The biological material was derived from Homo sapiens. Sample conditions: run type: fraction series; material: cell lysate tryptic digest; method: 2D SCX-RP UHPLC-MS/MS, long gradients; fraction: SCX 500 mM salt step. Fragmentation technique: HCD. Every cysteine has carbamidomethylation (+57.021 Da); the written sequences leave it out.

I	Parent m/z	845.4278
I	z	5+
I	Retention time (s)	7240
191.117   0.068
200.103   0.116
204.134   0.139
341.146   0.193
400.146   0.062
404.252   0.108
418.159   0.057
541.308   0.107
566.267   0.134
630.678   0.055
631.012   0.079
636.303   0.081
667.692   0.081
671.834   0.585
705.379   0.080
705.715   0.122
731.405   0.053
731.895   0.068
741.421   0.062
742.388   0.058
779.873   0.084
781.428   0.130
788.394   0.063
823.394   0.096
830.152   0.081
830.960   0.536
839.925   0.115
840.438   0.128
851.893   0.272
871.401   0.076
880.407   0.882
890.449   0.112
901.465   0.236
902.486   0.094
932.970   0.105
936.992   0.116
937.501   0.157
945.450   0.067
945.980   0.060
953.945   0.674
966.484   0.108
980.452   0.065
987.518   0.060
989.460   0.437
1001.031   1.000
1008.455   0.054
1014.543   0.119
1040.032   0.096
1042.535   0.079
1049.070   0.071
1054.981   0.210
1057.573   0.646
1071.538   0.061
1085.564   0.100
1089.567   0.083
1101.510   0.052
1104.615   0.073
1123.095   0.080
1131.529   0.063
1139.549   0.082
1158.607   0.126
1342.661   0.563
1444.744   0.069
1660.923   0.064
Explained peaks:
* 200.103 = b2
* 204.134 = y2
* 341.146 = internal PDQ
* 404.252 = y4
* 541.308 = y5
* 636.303 = y18+++
* 667.692 = b19+++
* 671.834 = y12++
* 705.379 = b20+++
* 705.715 = b20+++ M+1
* 731.895 = b14++
* 741.421 = y7
* 779.873 = y14++
* 781.428 = b15++
* 823.394 = y15++
* 830.960 = b16++
* 851.893 = y16++
* 871.401 = y17-H2O++
* 880.407 = y17++
* 901.465 = y8
* 936.992 = b18++
* 937.501 = b18++ M+1
* 953.945 = y18++
* 980.452 = y19-H2O++
* 989.460 = y19++
* 1001.031 = b19++
* 1014.543 = y9
* 1042.535 = b10
* 1049.070 = b20-NH3++
* 1054.981 = y20++
* 1057.573 = b20++
* 1085.564 = y10
* 1123.095 = b21++
* 1158.607 = b22++
* 1342.661 = y12
* 1660.923 = b16
First choice: AQATGKPPQYIAVHVVPDQLMAFGGSSEPCALCSLHSIGK selected as M+1
Confidence in the match: probable
Modifications: only the fixed ones
Calculated mass: 4221.0809 Da
Intensity explained: 80%
Protein match: Macrophage migration inhibitory factor (MIF, P14174)
Residues whose order the peaks leave open: A1-Q2, A3-Y10, I11-H14, P17-D18, S27-E28, P29-C30, S34-L35, S37-I38, G39-K40